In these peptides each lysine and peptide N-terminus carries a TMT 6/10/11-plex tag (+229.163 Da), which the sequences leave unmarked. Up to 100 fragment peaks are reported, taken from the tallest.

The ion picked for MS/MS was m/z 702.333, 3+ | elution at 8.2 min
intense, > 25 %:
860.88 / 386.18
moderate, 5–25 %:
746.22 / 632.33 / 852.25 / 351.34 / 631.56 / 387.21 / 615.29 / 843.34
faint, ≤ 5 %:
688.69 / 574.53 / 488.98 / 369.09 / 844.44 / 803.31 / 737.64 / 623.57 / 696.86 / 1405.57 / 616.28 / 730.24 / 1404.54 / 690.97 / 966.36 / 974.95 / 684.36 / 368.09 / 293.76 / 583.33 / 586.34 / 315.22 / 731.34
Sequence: RAEDFQGNDLDNDPNR 99%
Modifications: only the fixed ones
Chemical formula: C83[13C]4H134N27[15N]O33
Matched intensity: 45%
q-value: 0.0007
From protein: Protein SSX2 (SSX2, Q16385)
Location: 75-90
Order not shown by the fragments: R1-E3, F5-Q6, G7-N8, D13-R16
Matched peaks:
m/z 351.34: b4 2+
m/z 369.09: y3-NH3
m/z 386.18: y3 or b1
m/z 488.98: b6 2+
m/z 574.53: b8 2+
m/z 586.34: b3
m/z 615.29: y5
m/z 616.28: y5 isotope
m/z 631.56: b9 2+
m/z 730.24: y6
m/z 731.34: y6 isotope
m/z 746.22: b11 2+
m/z 803.31: b12 2+
m/z 843.34: y7
m/z 844.44: y7 isotope
m/z 852.25: y15-NH3 2+ or b13-NH3 2+
m/z 1404.54: y12

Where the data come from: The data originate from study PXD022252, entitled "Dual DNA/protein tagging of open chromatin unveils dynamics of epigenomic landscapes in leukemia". In terms of species, the sample is from Homo sapiens. The study introduces iDAPT, a combined transposase/peroxidase method that tags DNA and proteins at accessible chromatin, and uses iDAPT-MS to identify proteins bound to open chromatin. It was applied to human leukemia cell lines, including granulocytic differentiation of acute promyelocytic leukemia cells. Conditions are multiplexed by TMT labelling within each run. Biotin-labelled nuclear lysates enriched on streptavidin beads, on-bead LysC/trypsin digestion, TMT labelling, pooling, basic reversed-phase fractionation into 24 fractions; nanoLC on Accucore C18, Orbitrap Fusion with SPS-MS3 TMT quantification. Experimental condition: material: nuclear lysate; extract: streptavidin enrichment of biotin-tagged chromatin proteins. Protease used: trypsin. Instrument: LTQ Orbitrap, CID. Fragment m/z values are accurate only to about 0.5.